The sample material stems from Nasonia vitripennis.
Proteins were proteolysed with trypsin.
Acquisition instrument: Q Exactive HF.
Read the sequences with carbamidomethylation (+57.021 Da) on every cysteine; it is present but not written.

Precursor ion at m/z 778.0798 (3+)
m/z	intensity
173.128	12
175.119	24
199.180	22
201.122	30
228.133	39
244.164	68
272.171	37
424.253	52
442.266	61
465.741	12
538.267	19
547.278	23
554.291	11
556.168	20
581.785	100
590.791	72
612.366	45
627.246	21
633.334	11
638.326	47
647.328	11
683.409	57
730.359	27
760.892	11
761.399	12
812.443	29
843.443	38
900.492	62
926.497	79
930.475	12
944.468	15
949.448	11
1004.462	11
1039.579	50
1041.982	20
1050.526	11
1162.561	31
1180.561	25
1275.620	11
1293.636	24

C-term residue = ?
The residue is lysine (K).

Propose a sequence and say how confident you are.
LNVHEHISYSILNEAGIPTPK (0.99)

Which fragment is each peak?
ion	m/z
internal IS-CO	173.128
internal IS	201.122
b_2	228.133
y_2	244.164
y_4-H2O	424.253
y_4	442.266
b_8^2	465.741
b_9-H2O^2	538.267
b_9^2	547.278
b_10-H2O^2	581.785
b_10^2	590.791
y_6	612.366
b_11-H2O^2	638.326
b_11^2	647.328
y_7	683.409
b_6	730.359
b_13^2	760.892
b_13^2 M+1	761.399
y_8	812.443
b_7	843.443
y_9	926.497
b_8	930.475
y_10	1039.579
b_10-H2O	1162.561
b_10	1180.561
b_11	1293.636